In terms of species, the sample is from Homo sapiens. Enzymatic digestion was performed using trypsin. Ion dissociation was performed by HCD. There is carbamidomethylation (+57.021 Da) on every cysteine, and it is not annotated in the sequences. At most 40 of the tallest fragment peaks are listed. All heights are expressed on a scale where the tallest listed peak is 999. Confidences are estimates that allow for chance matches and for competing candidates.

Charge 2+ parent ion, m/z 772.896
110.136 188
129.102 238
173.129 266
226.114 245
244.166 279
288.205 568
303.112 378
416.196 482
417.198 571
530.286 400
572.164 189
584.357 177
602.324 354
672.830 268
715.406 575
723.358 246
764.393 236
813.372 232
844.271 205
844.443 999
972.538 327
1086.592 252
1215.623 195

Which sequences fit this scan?
#1 VTEENKELANELR (confidence 99%)

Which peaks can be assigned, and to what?
mz,ion
844.443,y7
715.406,y6
288.205,y2
602.324,y5
972.538,y8
672.830,y11++
173.129,a2
1086.592,y9
723.358,y12++
764.393,parent-NH3++
813.372,b7-NH3
1215.623,y10